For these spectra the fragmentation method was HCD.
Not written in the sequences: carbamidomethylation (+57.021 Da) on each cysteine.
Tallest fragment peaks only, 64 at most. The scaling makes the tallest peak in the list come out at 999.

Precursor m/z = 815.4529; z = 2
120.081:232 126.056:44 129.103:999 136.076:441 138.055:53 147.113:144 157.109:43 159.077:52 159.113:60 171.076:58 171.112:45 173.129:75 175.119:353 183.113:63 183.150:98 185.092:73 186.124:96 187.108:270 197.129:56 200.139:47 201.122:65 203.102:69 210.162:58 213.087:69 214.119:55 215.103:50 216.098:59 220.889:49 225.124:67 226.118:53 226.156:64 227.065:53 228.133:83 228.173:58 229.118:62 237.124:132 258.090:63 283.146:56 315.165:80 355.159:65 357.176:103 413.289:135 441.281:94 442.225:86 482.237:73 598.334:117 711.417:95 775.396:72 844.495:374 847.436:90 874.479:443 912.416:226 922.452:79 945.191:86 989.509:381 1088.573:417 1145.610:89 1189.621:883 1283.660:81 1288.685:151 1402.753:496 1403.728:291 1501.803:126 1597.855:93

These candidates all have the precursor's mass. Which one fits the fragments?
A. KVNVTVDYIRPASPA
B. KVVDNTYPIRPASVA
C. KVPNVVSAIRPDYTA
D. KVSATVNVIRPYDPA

Result: A, KVNVTVDYIRPASPA. Series b and y, matched ions: 13 for A, 3 for B, 3 for C and 4 for D.

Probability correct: 0.99
Fragment matches:
m/z 187.108: y(2)
m/z 442.225: y(5)
m/z 598.334: y(6)
m/z 711.417: y(7)
m/z 874.479: y(8)
m/z 989.509: y(9)
m/z 1088.573: y(10)
m/z 1189.621: y(11)
m/z 1288.685: y(12)
m/z 1402.753: y(13)
m/z 1501.803: y(14)
m/z 228.173: b(2)
m/z 441.281: b(4)
m/z 210.162: b(2)-H2O
m/z 413.289: a(4)
m/z 159.077: internal-AS
m/z 173.129: internal-VT-CO
m/z 183.113: internal-VT-H2O
m/z 185.092: internal-SP
m/z 186.124: internal-VN-CO
m/z 201.122: internal-VT
m/z 214.119: internal-VN
m/z 215.103: internal-VD
m/z 315.165: internal-NVT
m/z 136.076: imm Y